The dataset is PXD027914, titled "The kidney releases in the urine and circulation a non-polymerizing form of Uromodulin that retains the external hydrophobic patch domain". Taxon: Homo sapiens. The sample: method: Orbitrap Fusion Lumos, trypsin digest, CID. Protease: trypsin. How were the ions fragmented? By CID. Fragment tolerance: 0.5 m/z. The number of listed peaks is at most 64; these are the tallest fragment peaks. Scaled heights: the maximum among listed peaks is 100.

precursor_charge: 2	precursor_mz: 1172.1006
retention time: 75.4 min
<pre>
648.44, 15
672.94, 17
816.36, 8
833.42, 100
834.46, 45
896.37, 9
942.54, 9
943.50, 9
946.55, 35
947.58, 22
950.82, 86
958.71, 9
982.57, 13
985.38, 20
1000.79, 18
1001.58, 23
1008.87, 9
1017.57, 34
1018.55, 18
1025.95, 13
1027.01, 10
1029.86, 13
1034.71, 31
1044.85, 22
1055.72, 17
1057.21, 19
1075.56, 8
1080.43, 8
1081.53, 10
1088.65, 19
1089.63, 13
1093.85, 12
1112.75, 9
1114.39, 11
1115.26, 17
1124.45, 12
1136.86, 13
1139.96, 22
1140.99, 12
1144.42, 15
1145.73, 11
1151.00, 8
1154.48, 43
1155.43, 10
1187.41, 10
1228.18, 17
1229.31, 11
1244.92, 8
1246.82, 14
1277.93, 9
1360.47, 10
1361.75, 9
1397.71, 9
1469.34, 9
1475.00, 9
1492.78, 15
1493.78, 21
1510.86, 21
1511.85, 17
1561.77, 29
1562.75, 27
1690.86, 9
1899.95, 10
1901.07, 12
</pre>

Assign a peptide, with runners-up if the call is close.
VGVSTPLQGGSNSAAAIGQSSGELR
Estimated confidence: 0.99

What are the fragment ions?
y6 648.44, y8 833.42, y8 13C 834.46, y9 946.55, y9 13C 947.58, y20^2 950.82, y10 1017.57, y10 13C 1018.55, y22^2 1044.85, y11 1088.65, y11 13C 1089.63, y13 1246.82, b16 1397.71, b17-H2O 1492.78, b17-NH3 1493.78, b17 1510.86, b17 13C 1511.85, y17 1561.77, y17 13C 1562.75, y20 1899.95, y20 13C 1901.07

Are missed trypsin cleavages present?
The peptide contains none.

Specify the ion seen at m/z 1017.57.
At m/z 1017.57: y10, corresponding to the last 10 residues (AIGQSSGELR), charge 1+.